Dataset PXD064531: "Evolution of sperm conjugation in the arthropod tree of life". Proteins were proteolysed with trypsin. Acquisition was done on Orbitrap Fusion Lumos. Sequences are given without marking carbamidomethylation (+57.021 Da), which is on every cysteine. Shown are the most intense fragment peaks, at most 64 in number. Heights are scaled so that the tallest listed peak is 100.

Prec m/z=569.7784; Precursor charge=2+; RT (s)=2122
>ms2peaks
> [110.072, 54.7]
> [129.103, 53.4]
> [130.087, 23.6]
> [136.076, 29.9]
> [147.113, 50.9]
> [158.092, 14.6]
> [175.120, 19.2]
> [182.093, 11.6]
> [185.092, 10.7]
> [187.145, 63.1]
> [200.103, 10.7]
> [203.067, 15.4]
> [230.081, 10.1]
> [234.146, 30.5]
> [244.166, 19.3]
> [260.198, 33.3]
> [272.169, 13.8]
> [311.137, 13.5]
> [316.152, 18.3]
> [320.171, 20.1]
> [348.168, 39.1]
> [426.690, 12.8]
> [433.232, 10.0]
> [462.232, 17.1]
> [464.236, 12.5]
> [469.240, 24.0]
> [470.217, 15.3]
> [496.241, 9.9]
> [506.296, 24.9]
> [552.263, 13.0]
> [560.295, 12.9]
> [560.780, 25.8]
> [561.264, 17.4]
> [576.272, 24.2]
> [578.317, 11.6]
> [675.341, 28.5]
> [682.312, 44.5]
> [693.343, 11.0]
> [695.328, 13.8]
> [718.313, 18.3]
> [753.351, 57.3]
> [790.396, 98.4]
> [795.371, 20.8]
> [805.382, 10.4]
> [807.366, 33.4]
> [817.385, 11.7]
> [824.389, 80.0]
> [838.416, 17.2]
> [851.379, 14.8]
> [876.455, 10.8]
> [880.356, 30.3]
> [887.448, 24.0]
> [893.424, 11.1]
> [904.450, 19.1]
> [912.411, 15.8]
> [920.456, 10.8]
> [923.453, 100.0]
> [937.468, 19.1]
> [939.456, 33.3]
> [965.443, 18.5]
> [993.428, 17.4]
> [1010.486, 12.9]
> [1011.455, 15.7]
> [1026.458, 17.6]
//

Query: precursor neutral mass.
1137.542 Da. Working: subtract the proton mass 1.00728 from the m/z, then multiply by 2.

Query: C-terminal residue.
Arginine (R)

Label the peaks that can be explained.
136.076 imm(Y), 158.092 y1-NH3, 175.120 y1, 182.093 b2-H2O, 200.103 b2, 462.232 y4, 560.780 parent-H2O++, 561.264 parent-NH3++, 576.272 y5, 675.341 y6, 838.416 y7, 939.456 y8, 1010.486 y9

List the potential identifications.
QATYVNTEGR
Reliability: firm, 99%
Next best: none

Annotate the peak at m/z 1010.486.
m/z 1010.486, ion y9, the last 9 residues (ATYVNTEGR), charge 1+.

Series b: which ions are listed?
b2.

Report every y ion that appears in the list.
y1, y4, y5, y6, y7, y8 and y9.